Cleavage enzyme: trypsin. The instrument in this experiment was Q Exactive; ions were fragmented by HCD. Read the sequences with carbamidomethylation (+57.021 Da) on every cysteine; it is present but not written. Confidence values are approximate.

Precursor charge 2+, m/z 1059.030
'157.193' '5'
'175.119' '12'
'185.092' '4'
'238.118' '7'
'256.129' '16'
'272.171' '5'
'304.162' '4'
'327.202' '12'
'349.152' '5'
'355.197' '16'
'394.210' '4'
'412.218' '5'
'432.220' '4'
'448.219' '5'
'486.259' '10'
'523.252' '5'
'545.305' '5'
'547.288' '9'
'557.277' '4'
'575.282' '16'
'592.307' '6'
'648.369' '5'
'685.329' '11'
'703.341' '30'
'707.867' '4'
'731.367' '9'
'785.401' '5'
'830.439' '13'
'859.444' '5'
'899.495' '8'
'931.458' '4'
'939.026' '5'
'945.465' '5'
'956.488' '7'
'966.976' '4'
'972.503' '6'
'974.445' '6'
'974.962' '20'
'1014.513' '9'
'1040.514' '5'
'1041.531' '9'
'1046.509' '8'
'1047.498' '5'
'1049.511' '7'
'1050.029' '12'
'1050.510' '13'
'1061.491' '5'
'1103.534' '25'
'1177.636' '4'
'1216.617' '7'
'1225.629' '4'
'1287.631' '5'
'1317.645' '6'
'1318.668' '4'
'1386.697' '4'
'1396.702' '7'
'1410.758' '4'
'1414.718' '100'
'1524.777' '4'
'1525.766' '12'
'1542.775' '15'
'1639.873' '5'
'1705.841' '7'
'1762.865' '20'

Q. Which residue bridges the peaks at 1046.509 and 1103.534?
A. The gap is 57.025, which matches glycine (G), residue mass 57.021.

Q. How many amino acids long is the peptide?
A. Peptide length = 20 residues.

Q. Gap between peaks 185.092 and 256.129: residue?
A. Observed difference: 71.037. Matching residue: alanine (A). Residue mass: 71.037.

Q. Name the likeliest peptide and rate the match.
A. PSAVGYQPTLGTDVGELQER
Reliability: firm

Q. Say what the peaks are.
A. 175.119 y(1) | 185.092 b(2) | 238.118 b(3)-H2O | 256.129 b(3) | 304.162 y(2) | 327.202 a(4) | 349.152 int GYQ | 355.197 b(4) | 394.210 b(5)-H2O | 412.218 b(5) | 432.220 y(3) | 448.219 int VGYQ | 545.305 y(4) | 547.288 a(6) | 557.277 b(6)-H2O | 575.282 b(6) | 685.329 b(7)-H2O | 703.341 b(7) | 707.867 y(13)^2 | 731.367 y(6) | 830.439 y(7) | 945.465 y(8) | 1046.509 y(9) | 1050.029 p-H2O^2 | 1050.510 p-NH3^2 | 1103.534 y(10) | 1216.617 y(11) | 1287.631 b(13) | 1386.697 b(14) | 1396.702 y(13)-H2O | 1414.718 y(13) | 1524.777 y(14)-H2O | 1525.766 y(14)-NH3 | 1542.775 y(14) | 1705.841 y(15) | 1762.865 y(16)

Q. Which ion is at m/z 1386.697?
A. At m/z 1386.697 the ion is b(14), which denotes the first 14 residues (PSAVGYQPTLGTDV), charge 1+.

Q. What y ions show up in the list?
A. y1, y2, y3, y4, y6, y7, y8, y9, y10, y11, y13, y14, y15 and y16.

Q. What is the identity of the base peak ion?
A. The peak at m/z 1414.718 is the ion y(13), which here means the last 13 residues (PTLGTDVGELQER), charge 1+.